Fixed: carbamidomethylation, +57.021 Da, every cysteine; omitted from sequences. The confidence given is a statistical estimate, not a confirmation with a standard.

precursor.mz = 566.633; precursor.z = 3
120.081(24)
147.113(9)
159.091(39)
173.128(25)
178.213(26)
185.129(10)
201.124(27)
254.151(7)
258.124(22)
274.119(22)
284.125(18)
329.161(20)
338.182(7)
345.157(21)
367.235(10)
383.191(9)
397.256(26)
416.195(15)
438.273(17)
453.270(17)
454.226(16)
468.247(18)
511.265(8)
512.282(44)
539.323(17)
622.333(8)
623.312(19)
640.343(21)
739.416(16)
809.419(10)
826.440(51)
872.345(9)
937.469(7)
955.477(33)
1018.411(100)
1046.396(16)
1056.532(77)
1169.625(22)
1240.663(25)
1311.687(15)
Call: ISWAALTESVQN(deam)HIK, very high, 98%
PTMs: deamidation on N12 | Formula: C76H120N20O24 | Theoretical neutral mass: 1696.8784 Da | Share of listed intensity explained: 65% | Cleavages seen: 12 of 14 | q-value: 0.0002 | Protein match: thioredoxin-disulfide reductase (NADPH) (LOC113504568, A0A7E5WPX5) | Protein's organism: Trichoplusia ni | Neutral mass: 1696.877 Da | Order not shown by the fragments: I1-S2, H13-I14
Fragment assignments:
y1: 147.113
immonium W: 159.091
a2: 173.128
internal AL: 185.129
b2: 201.124
internal WA: 258.124
internal SW: 274.119
internal WAA: 329.161
internal SWA: 345.157
y3: 397.256
internal SWAA: 416.195
b5-H2O: 511.265
y4: 512.282
y5-NH3: 623.312
y5: 640.343
y6: 739.416
y7-NH3: 809.419
y7: 826.440
y8-H2O: 937.469
y8: 955.477
y9: 1056.532
y10: 1169.625
y11: 1240.663
y12: 1311.687

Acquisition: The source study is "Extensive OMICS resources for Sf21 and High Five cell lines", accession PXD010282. Species listed for the study: Spodoptera frugiperda and Trichoplusia ni. Sample details: strain: High Five; material: cells; extract: tryptic peptides, high pH reversed-phase prefractionated; method: MaxQuant Andromeda peak list, HCD FTMS. Protein digestion was performed with trypsin. Charge deconvolution was applied to those fragments whose charge was readable.